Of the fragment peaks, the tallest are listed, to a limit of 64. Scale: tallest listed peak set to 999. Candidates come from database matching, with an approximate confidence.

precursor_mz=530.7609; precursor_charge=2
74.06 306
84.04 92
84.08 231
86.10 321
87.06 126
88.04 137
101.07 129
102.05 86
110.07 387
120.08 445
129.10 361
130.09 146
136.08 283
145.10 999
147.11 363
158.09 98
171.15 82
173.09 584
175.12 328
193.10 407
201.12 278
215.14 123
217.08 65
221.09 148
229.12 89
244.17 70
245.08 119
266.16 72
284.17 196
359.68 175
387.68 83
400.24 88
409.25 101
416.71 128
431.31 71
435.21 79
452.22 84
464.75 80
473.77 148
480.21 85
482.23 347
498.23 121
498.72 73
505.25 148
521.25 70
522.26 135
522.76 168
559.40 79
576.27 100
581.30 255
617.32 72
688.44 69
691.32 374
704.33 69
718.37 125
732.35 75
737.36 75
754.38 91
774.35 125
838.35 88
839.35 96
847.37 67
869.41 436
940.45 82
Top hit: DLNHVSYGR, secure
Modified residues: none
Formula: C45H69N15O15
Calculated monoisotopic mass: 1059.5098 Da
Error: -2.4 ppm
Explained intensity: 28%
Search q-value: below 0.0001
Protein: glutamate dehydrogenase [NAD(P)(+)] (100123602, A0A7M7GH58)
Position in protein: 436-444
Stretches of unproven order: D1-L2, S6-G8
Fragment annotation:
86.10 imm. L/I
87.06 imm. N
88.04 a1
110.07 imm. H
136.08 imm. Y
158.09 y1-NH3
175.12 y1
201.12 a2
229.12 b2
359.68 y6++
416.71 y7++
452.22 a4
480.21 b4
482.23 y4
581.30 y5
718.37 y6

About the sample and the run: Sampled organism(s): Nasonia vitripennis. enzyme=trypsin. Acquired on Q Exactive HF.